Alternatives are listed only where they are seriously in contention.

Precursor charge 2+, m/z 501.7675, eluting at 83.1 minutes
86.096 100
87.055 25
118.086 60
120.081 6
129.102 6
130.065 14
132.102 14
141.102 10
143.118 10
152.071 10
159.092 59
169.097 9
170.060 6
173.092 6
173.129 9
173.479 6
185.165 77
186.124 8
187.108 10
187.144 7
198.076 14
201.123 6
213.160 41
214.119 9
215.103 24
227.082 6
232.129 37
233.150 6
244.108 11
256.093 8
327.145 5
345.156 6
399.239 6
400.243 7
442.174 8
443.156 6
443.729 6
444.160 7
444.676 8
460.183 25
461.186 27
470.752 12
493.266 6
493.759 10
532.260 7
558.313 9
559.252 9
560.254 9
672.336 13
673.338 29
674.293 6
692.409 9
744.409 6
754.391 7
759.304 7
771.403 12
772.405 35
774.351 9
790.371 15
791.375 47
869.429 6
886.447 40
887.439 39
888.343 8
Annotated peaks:
- imm(L/I), 86.096
- imm(N), 87.055
- y(1), 118.086
- imm(W), 159.092
- a(2), 185.165
- b(2), 213.160
- y(2)-H2O, 214.119
- y(2)-NH3, 215.103
- y(2), 232.129
- internal WG, 244.108
- internal WGT-H2O, 327.145
- internal WGT, 345.156
- b(3), 399.239
- internal WGTD, 460.183
- b(6), 672.336
- b(7), 771.403
- y(7), 790.371
Potential peptides:
- VIWGTDVNV, probability 0.99
PTMs: none
Molecular formula: C46H71N11O14
Monoisotopic mass: 1001.5182 Da
Error: +2.2 ppm
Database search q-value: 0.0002
Protein's organism: Homo sapiens
Residues the ladder does not order: V1-I2, G4-D6

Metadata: The sample analysed here came from Homo sapiens. Sample conditions: run type: fraction series; strain: SK-N-MC expressing HLA-A*02:01; material: cells; health: Ewing sarcoma; treatment: interferon gamma; dose: 100 IU/mL; time: 24 h; extract: HLA class I peptides (bb7.2 immunoprecipitation); fraction: 3. Protease digestion: not performed. Mass spectrometer: Orbitrap Fusion. Fragmentation method: HCD.